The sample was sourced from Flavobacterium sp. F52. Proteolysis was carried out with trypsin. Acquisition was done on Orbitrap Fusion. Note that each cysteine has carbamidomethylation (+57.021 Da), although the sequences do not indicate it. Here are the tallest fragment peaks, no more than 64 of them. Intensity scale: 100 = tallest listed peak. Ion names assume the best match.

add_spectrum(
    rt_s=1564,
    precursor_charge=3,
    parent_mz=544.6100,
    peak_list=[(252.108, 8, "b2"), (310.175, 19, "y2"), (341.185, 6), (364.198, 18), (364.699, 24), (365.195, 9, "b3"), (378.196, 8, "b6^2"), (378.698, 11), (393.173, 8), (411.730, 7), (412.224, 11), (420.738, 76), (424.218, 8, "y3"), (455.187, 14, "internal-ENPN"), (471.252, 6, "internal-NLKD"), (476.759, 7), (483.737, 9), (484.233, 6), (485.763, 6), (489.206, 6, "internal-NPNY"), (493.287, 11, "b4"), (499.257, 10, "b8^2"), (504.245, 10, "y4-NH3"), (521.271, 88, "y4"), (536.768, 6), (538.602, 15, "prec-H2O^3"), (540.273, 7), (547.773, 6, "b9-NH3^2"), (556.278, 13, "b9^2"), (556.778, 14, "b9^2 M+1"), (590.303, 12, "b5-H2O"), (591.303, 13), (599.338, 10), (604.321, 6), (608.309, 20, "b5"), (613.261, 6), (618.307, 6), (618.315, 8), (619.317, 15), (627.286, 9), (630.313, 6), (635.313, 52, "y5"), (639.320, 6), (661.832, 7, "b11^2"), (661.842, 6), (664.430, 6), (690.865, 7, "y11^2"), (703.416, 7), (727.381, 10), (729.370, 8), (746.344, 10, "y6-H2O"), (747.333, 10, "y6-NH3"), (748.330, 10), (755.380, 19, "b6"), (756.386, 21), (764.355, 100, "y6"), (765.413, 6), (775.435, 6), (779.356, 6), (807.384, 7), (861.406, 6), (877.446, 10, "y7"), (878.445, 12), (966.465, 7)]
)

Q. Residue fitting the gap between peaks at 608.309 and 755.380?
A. Here the gap is 147.071, a match for phenylalanine (F) with its residue mass of 147.068.

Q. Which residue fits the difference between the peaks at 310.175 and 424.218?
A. Peak-to-peak difference 114.043; matches asparagine (N), residue mass 114.043.

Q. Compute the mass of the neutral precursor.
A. The value is 1630.808 Da, the product of (m/z − 1.00728) and 3.

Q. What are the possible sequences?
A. HNLKDFIENPNYK
Reliability: very high
Lower-ranked matches: none

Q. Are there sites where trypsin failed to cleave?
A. missed=1; after K4.